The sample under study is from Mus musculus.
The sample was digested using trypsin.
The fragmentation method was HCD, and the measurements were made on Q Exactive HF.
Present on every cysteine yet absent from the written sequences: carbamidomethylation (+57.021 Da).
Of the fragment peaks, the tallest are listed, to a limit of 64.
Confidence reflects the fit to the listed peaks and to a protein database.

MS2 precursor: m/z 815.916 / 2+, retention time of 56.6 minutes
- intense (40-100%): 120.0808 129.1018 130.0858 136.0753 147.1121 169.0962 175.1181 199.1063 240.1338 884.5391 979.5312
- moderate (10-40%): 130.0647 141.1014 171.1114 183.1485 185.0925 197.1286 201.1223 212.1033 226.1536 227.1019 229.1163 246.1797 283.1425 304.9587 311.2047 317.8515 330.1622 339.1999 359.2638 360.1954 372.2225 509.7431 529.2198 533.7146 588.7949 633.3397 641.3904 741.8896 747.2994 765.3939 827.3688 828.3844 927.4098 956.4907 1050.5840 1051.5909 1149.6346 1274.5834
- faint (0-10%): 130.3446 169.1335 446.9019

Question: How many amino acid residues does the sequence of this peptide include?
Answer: Residues: 15.

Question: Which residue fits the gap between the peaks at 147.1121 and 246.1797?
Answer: The step is 99.0676; valine (V) has residue mass 99.0684 and matches it.

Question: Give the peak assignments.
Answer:
| m/z | ion |
|---|---|
| 129.1018 | y1-H2O+ |
| 884.5391 | y8+ |
| 147.1121 | y1+ |
| 199.1063 | b2+ |
| 130.0858 | y1-NH3+ |
| 171.1114 | a2+ |
| 747.2994 | b7+ |
| 246.1797 | y2+ |
| 529.2198 | b5+ |
| 330.1622 | int. TID |
| 765.3939 | y14++ |
| 359.2638 | y3+ |

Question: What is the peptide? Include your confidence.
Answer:
1) TPSNEM(ox)APVTIDLVK: 0.99